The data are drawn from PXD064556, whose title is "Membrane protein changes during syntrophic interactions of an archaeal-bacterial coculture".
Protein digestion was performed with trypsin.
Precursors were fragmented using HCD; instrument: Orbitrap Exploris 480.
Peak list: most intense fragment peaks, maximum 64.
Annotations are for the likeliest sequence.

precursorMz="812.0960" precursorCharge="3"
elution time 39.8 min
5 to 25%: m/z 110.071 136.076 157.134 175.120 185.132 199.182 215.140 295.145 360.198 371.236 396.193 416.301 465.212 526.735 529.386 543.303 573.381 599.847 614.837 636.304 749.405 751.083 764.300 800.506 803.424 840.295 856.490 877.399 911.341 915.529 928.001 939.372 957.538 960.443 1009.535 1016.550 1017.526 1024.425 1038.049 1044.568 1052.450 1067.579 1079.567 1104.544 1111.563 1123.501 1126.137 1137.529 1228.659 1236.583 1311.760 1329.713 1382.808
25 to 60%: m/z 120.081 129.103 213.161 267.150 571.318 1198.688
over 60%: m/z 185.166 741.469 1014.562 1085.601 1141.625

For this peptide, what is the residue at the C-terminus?
Arginine [R].

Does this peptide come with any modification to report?
Yes. Modification entry: oxidation on M3.

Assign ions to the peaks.
m/z 136.08: immonium Y
m/z 175.12: y1
m/z 185.17: a2
m/z 213.16: b2
m/z 360.20: b3
m/z 371.24: y6^2
m/z 416.30: y3
m/z 529.39: y4
m/z 543.30: y10^2
m/z 599.85: y11^2
m/z 741.47: y6
m/z 856.49: y7
m/z 928.00: y17^2
m/z 939.37: b8
m/z 957.54: y8
m/z 1009.54: y18^2
m/z 1014.56: y9
m/z 1038.05: y19^2
m/z 1067.58: y10-H2O
m/z 1079.57: y20-CH4SO^2
m/z 1085.60: y10
m/z 1111.56: y20^2
m/z 1123.50: b10
m/z 1198.69: y11
m/z 1236.58: b11
m/z 1311.76: y12
m/z 1382.81: y13

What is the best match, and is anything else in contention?
VIM(ox)GYDDELALLAGTDPDILKR
How sure: confident
Probably mixed in: FFTSPEDQVTALLR [z=2] - b2 295.15, b3 396.19, y7 800.51, y8 915.53, y9 1044.57, y10 1141.63, y11 1228.66, y12 1329.71